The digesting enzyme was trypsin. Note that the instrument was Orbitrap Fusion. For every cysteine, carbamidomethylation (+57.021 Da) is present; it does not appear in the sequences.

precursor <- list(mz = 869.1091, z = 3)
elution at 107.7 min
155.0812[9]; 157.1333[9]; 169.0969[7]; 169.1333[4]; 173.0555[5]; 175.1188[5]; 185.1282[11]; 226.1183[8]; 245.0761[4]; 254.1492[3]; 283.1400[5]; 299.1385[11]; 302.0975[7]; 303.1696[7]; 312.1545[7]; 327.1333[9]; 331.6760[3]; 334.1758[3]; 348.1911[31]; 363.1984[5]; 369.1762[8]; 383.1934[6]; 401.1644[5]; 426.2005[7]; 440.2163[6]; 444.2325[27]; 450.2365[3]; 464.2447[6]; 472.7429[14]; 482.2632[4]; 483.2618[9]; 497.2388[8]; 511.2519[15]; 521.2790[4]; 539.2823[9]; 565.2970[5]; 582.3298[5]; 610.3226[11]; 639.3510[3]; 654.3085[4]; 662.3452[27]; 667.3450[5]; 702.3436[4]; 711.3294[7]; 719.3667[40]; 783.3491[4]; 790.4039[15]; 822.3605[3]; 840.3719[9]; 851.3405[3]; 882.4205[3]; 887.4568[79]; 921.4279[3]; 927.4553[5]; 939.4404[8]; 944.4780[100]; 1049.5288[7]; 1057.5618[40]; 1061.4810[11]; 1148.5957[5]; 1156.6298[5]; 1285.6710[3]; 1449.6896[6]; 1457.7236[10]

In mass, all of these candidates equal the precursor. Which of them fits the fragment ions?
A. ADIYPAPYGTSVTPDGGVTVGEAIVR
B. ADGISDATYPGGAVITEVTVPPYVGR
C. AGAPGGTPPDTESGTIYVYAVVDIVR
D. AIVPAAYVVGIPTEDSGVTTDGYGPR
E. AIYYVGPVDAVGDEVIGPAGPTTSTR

(E)

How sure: very strong, 99%
Annotation: y10 = 944.4780; y9 = 887.4568; y7 = 719.3667; y11 = 1057.5618; b3 = 348.1911; y9++ = 444.2325; y6 = 662.3452; y8 = 790.4039; b4 = 511.2519; y10++ = 472.7429; b2 = 185.1282; int. YY-CO = 299.1385; b5 = 610.3226; y15 = 1457.7236; int. IYYV = 539.2823; int. GP = 155.0812; int. YY = 327.1333; a2 = 157.1333; a4 = 483.2618; int. GPA = 226.1183; int. GPVD = 369.1762; int. YYV = 426.2005; int. PVD = 312.1545; int. GDE = 302.0975; int. PA = 169.0969; b10 = 1049.5288; int. IYY = 440.2163; int. PVDA = 383.1934; b14 = 1449.6896; y4 = 464.2447; b11 = 1148.5957; b6 = 667.3450; y5 = 565.2970; int. VGDE = 401.1644; y12 = 1156.6298; y3 = 363.1984; y1 = 175.1188; y10-NH3 = 927.4553; int. GD = 173.0555; int. GPAG = 283.1400; a5 = 582.3298; int. PVDAV = 482.2632; int. DE = 245.0761; y7-NH3 = 702.3436; int. VGP = 254.1492; a6 = 639.3510; y6++ = 331.6760; y13 = 1285.6710